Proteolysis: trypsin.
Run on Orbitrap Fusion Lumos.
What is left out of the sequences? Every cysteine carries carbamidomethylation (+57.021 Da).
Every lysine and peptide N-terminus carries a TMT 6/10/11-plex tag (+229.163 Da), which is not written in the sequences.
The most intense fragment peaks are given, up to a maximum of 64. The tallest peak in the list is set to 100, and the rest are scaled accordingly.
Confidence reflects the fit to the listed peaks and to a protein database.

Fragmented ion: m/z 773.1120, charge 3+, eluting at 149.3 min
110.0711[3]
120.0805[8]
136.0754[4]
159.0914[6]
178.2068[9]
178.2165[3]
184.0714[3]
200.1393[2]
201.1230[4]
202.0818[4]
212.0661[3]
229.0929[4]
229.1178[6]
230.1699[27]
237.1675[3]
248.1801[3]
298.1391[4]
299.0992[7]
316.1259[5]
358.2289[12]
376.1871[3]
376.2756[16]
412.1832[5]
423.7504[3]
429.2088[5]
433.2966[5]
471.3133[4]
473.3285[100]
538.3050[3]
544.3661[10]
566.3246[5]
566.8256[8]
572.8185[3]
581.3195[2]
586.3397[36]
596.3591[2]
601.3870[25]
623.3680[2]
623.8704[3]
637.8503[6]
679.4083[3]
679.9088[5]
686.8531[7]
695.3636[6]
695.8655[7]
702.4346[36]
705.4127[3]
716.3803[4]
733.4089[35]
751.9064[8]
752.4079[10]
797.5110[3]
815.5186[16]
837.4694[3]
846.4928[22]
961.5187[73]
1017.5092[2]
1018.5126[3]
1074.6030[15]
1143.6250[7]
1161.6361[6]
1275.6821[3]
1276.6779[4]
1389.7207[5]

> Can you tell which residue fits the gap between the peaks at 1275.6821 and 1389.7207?
For a gap of 114.0386, the match is asparagine (N), with residue mass 114.0429.

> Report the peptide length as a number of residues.
Its length is 17 residues.

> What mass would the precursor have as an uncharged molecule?
The calculation (m/z − 1.00728) × 3 returns 2316.314 Da.

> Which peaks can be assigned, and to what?
376.2756 y(1), 473.3285 y(2), 237.1675 y(2)^2, 544.3661 y(3), 601.3870 y(4), 702.4346 y(5), 815.5186 y(6), 358.2289 b(1), 471.3133 b(2), 586.3397 b(3), 733.4089 b(4), 846.4928 b(5), 961.5187 b(6), 1074.6030 b(7), 1161.6361 b(8), 1275.6821 b(9), 1389.7207 b(10), 797.5110 y(6)-H2O, 716.3803 b(4)-NH3, 1143.6250 b(8)-H2O, 705.4127 a(4), 184.0714 internal SN-H2O, 201.1230 internal LS, 202.0818 internal SN, 229.0929 internal NN, 229.1178 internal LD, 316.1259 internal SNN, 376.1871 internal LDF, 429.2088 internal LSNN, 120.0805 immonium F, 230.1699 tag ion, 1276.6779 b(9) isotope

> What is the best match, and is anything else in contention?
QLDFLDLSNNLLTGAPK
Certainty: very strong

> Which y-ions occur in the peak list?
y1, y2, y3, y4, y5 and y6.